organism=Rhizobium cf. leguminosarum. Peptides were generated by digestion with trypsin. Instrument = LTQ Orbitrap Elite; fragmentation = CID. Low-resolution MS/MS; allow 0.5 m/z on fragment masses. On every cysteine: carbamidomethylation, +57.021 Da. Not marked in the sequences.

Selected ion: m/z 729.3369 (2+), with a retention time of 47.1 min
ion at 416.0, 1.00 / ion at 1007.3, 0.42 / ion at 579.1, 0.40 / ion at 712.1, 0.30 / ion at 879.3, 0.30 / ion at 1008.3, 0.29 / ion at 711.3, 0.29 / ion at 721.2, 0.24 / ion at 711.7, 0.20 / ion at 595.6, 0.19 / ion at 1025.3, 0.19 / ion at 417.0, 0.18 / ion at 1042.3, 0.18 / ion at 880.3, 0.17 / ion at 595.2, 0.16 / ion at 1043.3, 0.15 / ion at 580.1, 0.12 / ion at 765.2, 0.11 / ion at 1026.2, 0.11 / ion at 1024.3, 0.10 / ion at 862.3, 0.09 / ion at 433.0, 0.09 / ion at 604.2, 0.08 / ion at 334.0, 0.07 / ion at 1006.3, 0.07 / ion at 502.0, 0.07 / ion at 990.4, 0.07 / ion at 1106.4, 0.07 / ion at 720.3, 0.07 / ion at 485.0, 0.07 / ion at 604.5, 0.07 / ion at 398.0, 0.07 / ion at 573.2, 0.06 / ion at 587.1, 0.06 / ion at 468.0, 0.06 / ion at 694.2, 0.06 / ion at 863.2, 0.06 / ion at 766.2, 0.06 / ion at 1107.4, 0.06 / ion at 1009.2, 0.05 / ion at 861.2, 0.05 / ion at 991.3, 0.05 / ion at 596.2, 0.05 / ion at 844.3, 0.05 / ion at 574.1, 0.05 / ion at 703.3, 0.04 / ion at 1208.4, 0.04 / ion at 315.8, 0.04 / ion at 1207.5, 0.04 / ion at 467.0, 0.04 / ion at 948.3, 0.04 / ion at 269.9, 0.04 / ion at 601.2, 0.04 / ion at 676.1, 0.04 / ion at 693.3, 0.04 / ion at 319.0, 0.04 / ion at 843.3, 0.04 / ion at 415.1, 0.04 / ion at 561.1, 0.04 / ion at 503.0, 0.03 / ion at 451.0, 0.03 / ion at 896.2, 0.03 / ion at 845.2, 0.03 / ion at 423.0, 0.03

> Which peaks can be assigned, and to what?
y3 +GDK 319.0
y4 +P 416.0
y6 +WY 765.2
y7 +N 879.3
y8 +Q 1007.3
y9 +V 1106.4
y10 +T 1207.5
y10^2+ 604.2
b4 451.0
b6 +QN 693.3
b8 +WY 1042.3
y4-H2O 398.0
y8-NH3 990.4
y10-H2O^2+ 595.2
b3-H2O 334.0
b4-H2O 433.0
b6-NH3 676.1
b8-H2O 1024.3
b8-NH3 1025.3
a4 423.0
y5 or b5 579.1
b7-NH3 or y7-NH3 862.3
precursor-H2O^2+ 720.3
precursor-NH3^2+ 721.2
y4 13C 417.0
y6 13C 766.2
y7 13C 880.3
y8-NH3 13C 991.3
y8 13C 1008.3
b8-NH3 13C 1026.2
b8 13C 1043.3
y9 13C 1107.4

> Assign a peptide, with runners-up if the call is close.
YSTVQNWYPGDK, 0.99

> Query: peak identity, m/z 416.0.
For m/z 416.0, the assignment is y4: the last 4 residues (PGDK), charge 1+.

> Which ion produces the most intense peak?
The peak at m/z 416.0 is assigned to y4, which represents the last 4 residues (PGDK), charge 1+.

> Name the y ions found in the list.
y3, y4, y6, y7, y8, y9 and y10.

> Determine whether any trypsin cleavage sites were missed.
Missed sites: 0.